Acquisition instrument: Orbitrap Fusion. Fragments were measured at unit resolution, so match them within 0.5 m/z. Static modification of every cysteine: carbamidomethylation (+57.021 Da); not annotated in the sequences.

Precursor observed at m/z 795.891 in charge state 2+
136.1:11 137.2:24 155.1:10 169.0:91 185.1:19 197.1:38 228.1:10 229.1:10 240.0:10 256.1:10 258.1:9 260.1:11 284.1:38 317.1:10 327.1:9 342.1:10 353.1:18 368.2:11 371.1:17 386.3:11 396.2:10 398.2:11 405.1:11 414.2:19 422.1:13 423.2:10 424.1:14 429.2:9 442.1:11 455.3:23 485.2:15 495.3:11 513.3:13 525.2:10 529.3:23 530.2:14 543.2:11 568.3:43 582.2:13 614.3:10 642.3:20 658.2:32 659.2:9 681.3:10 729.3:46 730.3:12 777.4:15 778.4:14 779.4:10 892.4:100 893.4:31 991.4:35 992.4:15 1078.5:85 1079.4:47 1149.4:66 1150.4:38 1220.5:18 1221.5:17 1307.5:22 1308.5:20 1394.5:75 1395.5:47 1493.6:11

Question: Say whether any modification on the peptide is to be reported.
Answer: Yes, list a heavy SILAC label on R18.

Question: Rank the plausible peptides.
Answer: PVSSAASVYAGAGGSGSR[Label:13C(6)15N(4)]
Reliability: 0.99

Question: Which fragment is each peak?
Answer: 185.1 is y1, 530.2 is y6, 658.2 is y8, 729.3 is y9, 892.4 is y10, 991.4 is y11, 1078.5 is y12, 1149.4 is y13, 1220.5 is y14, 1307.5 is y15, 1394.5 is y16, 1493.6 is y17, 197.1 is b2, 284.1 is b3, 371.1 is b4, 442.1 is b5, 513.3 is b6, 398.2 is y4-H2O, 455.3 is y5-H2O, 353.1 is b4-H2O, 424.1 is b5-H2O, 495.3 is b6-H2O, 582.2 is b7-H2O, 681.3 is b8-H2O, 169.0 is a2, 256.1 is a3, 414.2 is a5, 485.2 is a6, 136.1 is imm. Y, 659.2 is y8 isotope, 730.3 is y9 isotope, 893.4 is y10 isotope, 992.4 is y11 isotope, 1079.4 is y12 isotope, 1150.4 is y13 isotope, 1221.5 is y14 isotope, 1308.5 is y15 isotope, 1395.5 is y16 isotope

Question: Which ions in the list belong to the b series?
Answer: b2, b3, b4, b5 and b6.

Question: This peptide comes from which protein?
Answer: Keratin, type I cytoskeletal 18 (KRT18, P05783), residues 28 to 45.